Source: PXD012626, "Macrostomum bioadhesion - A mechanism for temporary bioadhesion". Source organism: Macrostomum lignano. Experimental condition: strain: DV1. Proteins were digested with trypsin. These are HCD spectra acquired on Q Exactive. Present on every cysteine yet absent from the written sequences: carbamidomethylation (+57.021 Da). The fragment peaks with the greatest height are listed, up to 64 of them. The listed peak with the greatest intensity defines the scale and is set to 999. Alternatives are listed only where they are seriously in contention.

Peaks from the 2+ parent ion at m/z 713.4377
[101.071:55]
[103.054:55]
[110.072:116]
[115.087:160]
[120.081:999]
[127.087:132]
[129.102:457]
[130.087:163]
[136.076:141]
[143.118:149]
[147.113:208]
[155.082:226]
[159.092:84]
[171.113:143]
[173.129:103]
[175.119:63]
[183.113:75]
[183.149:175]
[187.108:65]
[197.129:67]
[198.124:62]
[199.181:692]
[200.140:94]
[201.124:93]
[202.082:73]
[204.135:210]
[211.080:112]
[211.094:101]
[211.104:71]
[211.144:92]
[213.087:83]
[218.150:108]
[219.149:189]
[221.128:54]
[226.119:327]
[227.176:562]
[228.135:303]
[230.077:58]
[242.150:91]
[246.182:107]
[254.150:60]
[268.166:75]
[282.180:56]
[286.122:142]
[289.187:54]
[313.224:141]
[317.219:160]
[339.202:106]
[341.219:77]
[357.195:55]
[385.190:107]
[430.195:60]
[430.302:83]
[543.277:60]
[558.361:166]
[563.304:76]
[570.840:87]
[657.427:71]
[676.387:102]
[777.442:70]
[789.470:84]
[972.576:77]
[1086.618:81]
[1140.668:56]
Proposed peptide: ILINSDLVGAIIGK - confident, 99%
Mods: none
Elemental formula: C65H116N16O19
Error: +0.4 ppm
Matched intensity: 38%
Backbone bonds with an ion: 9 of 13
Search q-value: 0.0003
Measured neutral mass: 1424.861 Da
Stretches of unproven order: S5-L7, G9-A10
Ion assignments: 129.102 = y1-H2O; 130.087 = y1-NH3; 147.113 = y1; 187.108 = y2-NH3; 199.181 = a2; 204.135 = y2; 227.176 = b2; 228.135 = internal VGA; 242.150 = internal GAI; 317.219 = y3; 341.219 = internal LIN; 430.195 = internal INSD; 430.302 = y4; 558.361 = y6; 657.427 = y7; 972.576 = y10; 1086.618 = y11